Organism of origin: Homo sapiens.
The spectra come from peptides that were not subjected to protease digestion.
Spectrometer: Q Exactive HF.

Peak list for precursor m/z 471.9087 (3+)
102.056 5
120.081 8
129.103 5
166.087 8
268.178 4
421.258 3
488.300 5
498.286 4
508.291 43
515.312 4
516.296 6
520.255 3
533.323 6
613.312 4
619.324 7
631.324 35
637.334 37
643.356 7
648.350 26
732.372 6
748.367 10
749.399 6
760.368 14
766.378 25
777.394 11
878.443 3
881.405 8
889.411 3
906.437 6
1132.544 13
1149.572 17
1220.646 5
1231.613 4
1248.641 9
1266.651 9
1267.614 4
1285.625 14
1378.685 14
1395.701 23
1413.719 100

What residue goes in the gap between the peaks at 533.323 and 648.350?
The step is 115.027; aspartate (D) has residue mass 115.027 and matches it.

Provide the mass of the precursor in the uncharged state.
The calculation (m/z − 1.00728) × 3 returns 1412.704 Da.

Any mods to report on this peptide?
No, none to report.

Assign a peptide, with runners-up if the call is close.
KRFTDEESRVF, very strong

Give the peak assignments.
102.056 immonium E, 120.081 immonium F, 166.087 y1, 268.178 b2-NH3, 421.258 y3, 508.291 y4, 515.312 b4-H2O, 516.296 b4-NH3, 520.255 int(RFTD), 533.323 b4, 619.324 y5-H2O, 631.324 b5-NH3, 637.334 y5, 648.350 b5, 748.367 y6-H2O, 749.399 a6, 760.368 b6-NH3, 766.378 y6, 777.394 b6, 878.443 a7, 881.405 y7, 889.411 b7-NH3, 906.437 b7, 1132.544 b9-NH3, 1149.572 b9, 1220.646 a10, 1231.613 b10-NH3, 1248.641 b10, 1267.614 y10-H2O, 1285.625 y10, 1413.719 parent

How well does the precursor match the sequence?
A theoretical m/z of 471.9089 puts the error at -0.4 ppm.

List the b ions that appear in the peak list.
b4, b5, b6, b7, b9 and b10.

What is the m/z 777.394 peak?
Ion b6 is the peak at m/z 777.394: the first 6 residues (KRFTDE), charge 1+.